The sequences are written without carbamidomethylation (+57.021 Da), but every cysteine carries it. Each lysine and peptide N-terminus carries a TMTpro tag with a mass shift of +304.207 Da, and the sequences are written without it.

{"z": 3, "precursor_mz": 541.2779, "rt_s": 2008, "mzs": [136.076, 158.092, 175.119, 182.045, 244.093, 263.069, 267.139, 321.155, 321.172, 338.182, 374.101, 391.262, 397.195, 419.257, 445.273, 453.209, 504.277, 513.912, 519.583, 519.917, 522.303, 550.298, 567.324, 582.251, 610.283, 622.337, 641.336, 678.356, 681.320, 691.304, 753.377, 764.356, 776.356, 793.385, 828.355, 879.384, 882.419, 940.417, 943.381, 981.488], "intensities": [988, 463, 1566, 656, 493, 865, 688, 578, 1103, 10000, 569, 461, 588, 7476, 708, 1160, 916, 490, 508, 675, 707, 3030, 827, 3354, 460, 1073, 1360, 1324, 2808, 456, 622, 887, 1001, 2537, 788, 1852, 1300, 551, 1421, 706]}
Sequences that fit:
1) STEMEVHELSR - near certain
PTMs: only the fixed ones
Monoisotopic mass: 1620.8102 Da
Mass error: +1.0 ppm
Intensity explained: 16%
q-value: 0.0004
Source protein: Phosphatase and actin regulator 1 (Phactr1, Q2M3X8)
Position in protein: 562-572
Taxon: Mus musculus
Precursor neutral mass: 1620.812 Da
Peaks accounted for: 175.119 y1 | 641.336 y5 | 882.419 b5 | 321.172 y5^2 | 622.337 b3 | 504.277 y4 | 981.488 b6 | 753.377 b4 | 158.092 y1-NH3

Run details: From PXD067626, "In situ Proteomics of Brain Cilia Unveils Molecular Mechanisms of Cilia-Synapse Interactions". Species of origin: Mus musculus. The sample: extract: streptavidin-enriched biotinylated proteins; fraction: fraction 2. The digestion used trypsin. Fragmentation type: HCD.